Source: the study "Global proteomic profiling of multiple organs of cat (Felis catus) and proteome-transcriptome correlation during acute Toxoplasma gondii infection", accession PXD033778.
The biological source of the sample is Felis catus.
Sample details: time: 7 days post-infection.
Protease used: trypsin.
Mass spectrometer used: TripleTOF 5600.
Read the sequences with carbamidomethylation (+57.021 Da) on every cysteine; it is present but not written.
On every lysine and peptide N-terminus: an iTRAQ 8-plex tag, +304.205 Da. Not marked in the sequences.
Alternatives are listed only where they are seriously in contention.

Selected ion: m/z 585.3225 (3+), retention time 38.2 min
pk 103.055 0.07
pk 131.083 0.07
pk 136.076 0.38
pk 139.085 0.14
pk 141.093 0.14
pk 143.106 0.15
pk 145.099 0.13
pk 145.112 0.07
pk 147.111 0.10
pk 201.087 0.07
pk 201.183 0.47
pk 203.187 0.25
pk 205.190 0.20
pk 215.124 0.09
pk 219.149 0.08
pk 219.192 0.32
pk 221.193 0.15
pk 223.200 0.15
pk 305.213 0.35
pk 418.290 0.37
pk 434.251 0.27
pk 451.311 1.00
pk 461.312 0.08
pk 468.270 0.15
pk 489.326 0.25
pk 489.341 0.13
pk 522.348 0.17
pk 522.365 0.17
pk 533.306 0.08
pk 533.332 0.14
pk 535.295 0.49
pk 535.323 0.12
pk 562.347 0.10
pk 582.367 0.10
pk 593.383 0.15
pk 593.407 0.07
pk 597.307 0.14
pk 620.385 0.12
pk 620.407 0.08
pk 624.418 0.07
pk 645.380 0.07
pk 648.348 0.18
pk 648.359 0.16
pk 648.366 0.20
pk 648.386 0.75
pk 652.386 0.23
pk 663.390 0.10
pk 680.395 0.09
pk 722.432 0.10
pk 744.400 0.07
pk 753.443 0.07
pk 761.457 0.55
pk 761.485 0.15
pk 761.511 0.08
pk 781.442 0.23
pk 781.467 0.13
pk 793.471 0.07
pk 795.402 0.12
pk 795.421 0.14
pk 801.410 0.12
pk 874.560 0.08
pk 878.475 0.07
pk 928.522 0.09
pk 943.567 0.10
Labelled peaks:
451.311,y1
418.290,b1
489.326,b2
652.386,b3
663.390,y3-CH4SO
136.076,immonium Y
Sequence: IAYEFVEM[Oxidation]K 0.99
Intensity explained: 20%
Bond coverage: 4 of 8
Species: Felis catus